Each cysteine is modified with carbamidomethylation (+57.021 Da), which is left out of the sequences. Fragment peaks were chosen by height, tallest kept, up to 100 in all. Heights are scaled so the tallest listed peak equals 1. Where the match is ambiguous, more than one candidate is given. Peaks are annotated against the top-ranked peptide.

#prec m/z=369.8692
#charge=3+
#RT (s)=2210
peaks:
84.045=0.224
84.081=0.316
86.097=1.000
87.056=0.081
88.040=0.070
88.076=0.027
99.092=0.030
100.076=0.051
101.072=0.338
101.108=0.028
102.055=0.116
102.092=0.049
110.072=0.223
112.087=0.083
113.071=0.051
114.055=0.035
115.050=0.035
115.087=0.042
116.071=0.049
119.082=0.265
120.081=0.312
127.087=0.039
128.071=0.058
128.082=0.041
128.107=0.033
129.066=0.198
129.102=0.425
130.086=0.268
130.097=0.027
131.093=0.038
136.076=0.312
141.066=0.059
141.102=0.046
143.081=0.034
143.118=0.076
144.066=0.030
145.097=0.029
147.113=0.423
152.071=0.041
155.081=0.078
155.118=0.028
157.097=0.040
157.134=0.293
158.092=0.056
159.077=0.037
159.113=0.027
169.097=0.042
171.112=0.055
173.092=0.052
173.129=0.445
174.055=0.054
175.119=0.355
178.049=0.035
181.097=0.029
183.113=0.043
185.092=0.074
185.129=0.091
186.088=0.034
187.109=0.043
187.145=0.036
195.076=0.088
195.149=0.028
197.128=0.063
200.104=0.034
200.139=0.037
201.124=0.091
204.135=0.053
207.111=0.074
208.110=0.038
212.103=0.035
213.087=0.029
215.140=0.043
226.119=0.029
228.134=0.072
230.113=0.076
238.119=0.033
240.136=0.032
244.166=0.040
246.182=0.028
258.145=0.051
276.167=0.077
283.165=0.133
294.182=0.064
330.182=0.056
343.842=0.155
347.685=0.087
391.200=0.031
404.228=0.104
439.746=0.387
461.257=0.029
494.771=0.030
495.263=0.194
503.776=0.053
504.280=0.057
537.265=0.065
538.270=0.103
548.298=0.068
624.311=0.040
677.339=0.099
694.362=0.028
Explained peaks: 86.097 [immonium L/I], 439.746 [y7++], 175.119 [y1], 101.072 [immonium Q], 120.081 [immonium F], 84.045 [immonium E-H2O], 495.263 [y8-NH3++], 283.165 [y4++], 102.055 [immonium E], 404.228 [y6++], 677.339 [y5-NH3], 347.685 [y5++], 112.087 [immonium R-NH3], 230.113 [b2], 548.298 [y4-NH3], 504.280 [y8++ M+1], 158.092 [y1-NH3], 503.776 [y8++], 212.103 [b2-H2O], 494.771 [y8-H2O++], 461.257 [y3-NH3], 213.087 [b2-NH3], 694.362 [y5]
Best hit: TQAIESFRR (99%)
Chemical formula: C47H78N16O15; Error: +2.3 ppm; Share of listed intensity explained: 37%; Bonds covered: 6 of 8; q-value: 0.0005; Source protein: Vitellogenin-6 (vit-6, P18948); Residues: 570-578; Organism: Caenorhabditis elegans

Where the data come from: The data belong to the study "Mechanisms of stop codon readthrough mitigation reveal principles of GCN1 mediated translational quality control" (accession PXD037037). Organisms in this study: Caenorhabditis elegans and Homo sapiens. Digestion enzyme: trypsin. Precursors were fragmented using HCD; instrument: Q Exactive HF.